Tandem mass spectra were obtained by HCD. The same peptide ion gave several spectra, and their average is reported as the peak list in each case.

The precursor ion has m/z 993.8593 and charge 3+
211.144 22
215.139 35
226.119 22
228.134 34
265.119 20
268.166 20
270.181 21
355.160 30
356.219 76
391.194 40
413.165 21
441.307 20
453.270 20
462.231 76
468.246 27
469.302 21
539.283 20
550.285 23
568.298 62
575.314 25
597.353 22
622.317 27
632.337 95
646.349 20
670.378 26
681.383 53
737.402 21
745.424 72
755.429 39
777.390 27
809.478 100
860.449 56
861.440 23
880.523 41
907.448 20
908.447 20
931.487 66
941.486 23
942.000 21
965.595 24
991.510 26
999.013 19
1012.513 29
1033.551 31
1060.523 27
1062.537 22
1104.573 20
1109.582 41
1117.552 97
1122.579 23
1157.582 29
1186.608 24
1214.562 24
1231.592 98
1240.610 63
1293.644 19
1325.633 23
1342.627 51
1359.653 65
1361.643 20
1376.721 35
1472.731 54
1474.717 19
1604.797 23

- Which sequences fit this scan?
  LELIQGTPQEIATLLQNGEADIGIASER
P(correct): 0.99

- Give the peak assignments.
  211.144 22 none
215.139 35 a2+
226.119 22 PQ internal
228.134 34 none
265.119 20 none
268.166 20 none
270.181 21 none
355.160 30 PQE internal
356.219 76 b3+
391.194 40 y3+
413.165 21 none
441.307 20 a4+
453.270 20 none
462.231 76 y4+
468.246 27 PQEI internal
469.302 21 b4+
539.283 20 PQEIA internal
550.285 23 none
568.298 62 none
575.314 25 y5+
597.353 22 none
622.317 27 none
632.337 95 y6+
646.349 20 none
670.378 26 none
681.383 53 none
737.402 21 none
745.424 72 y7+
755.429 39 b7+
777.390 27 none
809.478 100 none
860.449 56 y8+
861.440 23 y8+ isotope
880.523 41 none
907.448 20 none
908.447 20 none
931.487 66 y9+
941.486 23 none
942.000 21 none
965.595 24 none
991.510 26 y19-H2O++
999.013 19 none
1012.513 29 none
1033.551 31 none
1060.523 27 y10+
1062.537 22 none
1104.573 20 y21-NH3++
1109.582 41 b10+
1117.552 97 y11+
1122.579 23 none
1157.582 29 none
1186.608 24 none
1214.562 24 y12-NH3+
1231.592 98 y12+
1240.610 63 none
1293.644 19 none
1325.633 23 none
1342.627 51 y13-NH3+
1359.653 65 y13+
1361.643 20 none
1376.721 35 none
1472.731 54 y14+
1474.717 19 none
1604.797 23 none